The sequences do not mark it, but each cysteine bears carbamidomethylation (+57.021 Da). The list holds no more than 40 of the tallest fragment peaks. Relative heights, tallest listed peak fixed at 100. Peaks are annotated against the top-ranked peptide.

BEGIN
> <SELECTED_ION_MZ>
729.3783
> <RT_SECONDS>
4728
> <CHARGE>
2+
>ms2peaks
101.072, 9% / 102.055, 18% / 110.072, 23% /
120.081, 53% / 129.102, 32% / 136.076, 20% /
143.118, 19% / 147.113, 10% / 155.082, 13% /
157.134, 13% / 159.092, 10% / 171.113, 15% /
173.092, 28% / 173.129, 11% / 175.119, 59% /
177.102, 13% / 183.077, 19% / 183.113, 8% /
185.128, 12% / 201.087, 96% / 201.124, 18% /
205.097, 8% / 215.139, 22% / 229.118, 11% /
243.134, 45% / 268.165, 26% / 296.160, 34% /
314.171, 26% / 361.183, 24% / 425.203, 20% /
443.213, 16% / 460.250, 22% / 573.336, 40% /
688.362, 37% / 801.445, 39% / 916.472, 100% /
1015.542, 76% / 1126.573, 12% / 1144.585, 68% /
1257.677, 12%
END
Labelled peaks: y_1 = 175.12, y_3 = 361.18, y_4 = 460.25, y_5 = 573.34, y_6 = 688.36, y_7 = 801.45, y_8 = 916.47, y_9 = 1015.54, y_10 = 1144.59, y_11 = 1257.68, b_2 = 201.09, b_3 = 314.17, b_4 = 443.21, y_10-H2O = 1126.57, b_2-H2O = 183.08, b_3-H2O = 296.16, b_4-H2O = 425.20, a_1 = 102.06, a_2 = 173.09, internal VA-CO = 143.12, internal AI-CO = 157.13, internal VA = 171.11, internal AI = 185.13, internal EV-CO = 201.12, internal IE-CO = 215.14, internal EV = 229.12, internal IE = 243.13
Top hit: EAIEVDLDLVADR
Posterior probability: 99%
Lower-ranked matches: none in contention
Formula: C62H104N16O24 | Monoisotopic mass: 1456.7409 Da | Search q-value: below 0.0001 | From protein: Carbamoyl phosphate synthase large chain (carB, Q1D6Y8) | Location: 758-770 | Protein's organism: Myxococcus xanthus | Order not fixed by the main ion series: E1-A2, A11-D12

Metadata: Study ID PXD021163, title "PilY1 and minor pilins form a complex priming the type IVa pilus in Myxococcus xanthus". The sample was taken from Myxococcus xanthus DK 1622. The sample: strain: DK1622 derivative. Enzyme used for proteolysis: trypsin. Mass spectrometer used: Q Exactive.